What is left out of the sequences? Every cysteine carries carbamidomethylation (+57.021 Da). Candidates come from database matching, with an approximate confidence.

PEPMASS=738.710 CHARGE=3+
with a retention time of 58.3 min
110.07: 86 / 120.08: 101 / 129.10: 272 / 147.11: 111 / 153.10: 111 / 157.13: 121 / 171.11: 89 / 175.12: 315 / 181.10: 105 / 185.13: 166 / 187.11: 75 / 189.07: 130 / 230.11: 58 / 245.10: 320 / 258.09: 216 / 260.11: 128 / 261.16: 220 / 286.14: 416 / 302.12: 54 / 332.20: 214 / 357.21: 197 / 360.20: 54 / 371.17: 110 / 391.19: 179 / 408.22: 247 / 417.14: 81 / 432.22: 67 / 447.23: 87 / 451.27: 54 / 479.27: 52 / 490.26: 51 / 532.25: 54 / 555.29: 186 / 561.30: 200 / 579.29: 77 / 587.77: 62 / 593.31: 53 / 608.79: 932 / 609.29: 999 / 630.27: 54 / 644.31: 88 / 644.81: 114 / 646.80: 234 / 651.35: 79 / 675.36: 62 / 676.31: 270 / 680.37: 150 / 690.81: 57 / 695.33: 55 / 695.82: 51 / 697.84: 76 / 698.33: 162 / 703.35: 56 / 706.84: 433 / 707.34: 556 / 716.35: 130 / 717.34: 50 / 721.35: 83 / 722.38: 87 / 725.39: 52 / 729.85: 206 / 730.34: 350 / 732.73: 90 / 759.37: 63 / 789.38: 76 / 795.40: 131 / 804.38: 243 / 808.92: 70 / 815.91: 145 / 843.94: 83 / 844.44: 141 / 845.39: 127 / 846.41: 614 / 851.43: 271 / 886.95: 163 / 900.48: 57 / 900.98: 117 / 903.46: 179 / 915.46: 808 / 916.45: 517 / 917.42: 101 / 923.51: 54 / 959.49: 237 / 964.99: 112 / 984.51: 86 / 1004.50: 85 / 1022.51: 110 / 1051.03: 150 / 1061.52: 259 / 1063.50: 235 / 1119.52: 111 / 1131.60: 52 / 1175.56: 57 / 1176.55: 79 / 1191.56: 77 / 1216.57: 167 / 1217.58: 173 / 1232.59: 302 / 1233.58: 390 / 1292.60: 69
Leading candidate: LGDVGAAIQEHAEKN[+0.9840]GYSVVR [0.99]
Chemical formula: C95H152N28O33
Theoretical neutral mass: 2213.1077 Da
Intensity explained: 18%
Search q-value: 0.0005
Organism: Bacteroides intestinalis
Measured neutral mass: 2213.108 Da
Order not fixed by the main ion series: Q9-K14, G16-V20
Interpreted peaks: 110.07 H immonium, 153.10 b2-H2O, 171.11 b2, 175.12 y1, 286.14 b3, 680.37 y6, 759.37 y13++, 795.40 y7, 815.91 y14++, 851.43 y15++, 886.95 y16++, 915.46 y17++, 964.99 y18++, 1022.51 y19++, 1051.03 y20++

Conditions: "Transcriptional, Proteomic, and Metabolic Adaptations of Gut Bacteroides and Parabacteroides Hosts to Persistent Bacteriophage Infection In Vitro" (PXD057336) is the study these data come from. Digested with trypsin. Precursors were fragmented using HCD; instrument: Orbitrap Exploris 480.